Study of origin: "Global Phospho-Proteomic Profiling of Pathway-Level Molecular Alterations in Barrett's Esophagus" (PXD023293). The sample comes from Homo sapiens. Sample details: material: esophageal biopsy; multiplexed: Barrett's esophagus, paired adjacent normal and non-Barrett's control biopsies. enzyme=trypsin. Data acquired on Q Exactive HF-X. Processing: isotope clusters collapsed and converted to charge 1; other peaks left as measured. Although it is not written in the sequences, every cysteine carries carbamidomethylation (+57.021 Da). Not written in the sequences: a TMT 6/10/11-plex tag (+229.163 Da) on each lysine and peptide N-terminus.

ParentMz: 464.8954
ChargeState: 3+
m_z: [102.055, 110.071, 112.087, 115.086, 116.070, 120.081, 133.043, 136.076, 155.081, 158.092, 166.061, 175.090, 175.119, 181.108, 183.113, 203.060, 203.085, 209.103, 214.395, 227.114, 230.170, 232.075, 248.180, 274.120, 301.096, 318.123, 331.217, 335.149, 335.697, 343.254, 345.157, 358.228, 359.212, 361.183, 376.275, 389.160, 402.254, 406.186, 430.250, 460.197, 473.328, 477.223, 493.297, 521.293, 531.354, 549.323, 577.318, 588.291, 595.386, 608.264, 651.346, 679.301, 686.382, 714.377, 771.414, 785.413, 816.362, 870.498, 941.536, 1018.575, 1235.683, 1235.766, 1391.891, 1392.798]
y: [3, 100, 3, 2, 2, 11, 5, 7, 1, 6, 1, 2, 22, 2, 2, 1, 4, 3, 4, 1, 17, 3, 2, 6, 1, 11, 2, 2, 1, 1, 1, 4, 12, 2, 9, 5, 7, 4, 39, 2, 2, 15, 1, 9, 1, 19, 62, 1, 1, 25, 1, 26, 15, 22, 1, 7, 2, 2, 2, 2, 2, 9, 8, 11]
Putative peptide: EAFHAMAACR, 99%
Chemical formula: C56[13C]4H94N17[15N]O16S2
Precursor error: +0.2 ppm
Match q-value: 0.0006
Protein: Vacuolar fusion protein MON1 homolog B (MON1B, Q7L1V2)
Position in protein: 358-367
Protein's organism: Homo sapiens
Order not fixed by the main ion series: none
Ions assigned: Imm-E 102.055, Imm-H 110.071, Imm-R-NH3 112.087, Imm-F 120.081, Imm-C(cam) 133.043, y1-NH3 158.092, AM-CO internal 175.090, y1 175.119, HA-CO internal 181.108, AM internal 203.085, HA internal 209.103, intact tag 230.170, AC internal 232.075, AMA internal 274.120, y2-NH3 318.123, a1 331.217, y2 335.149, AMAA internal 345.157, b1 359.212, y3-NH3 389.160, a2 402.254, y3 406.186, b2 430.250, y4-NH3 460.197, y4 477.223, a3 549.323, b3 577.318, y5 608.264, y6 679.301, a4 686.382, b4 714.377, b5 785.413, y7 816.362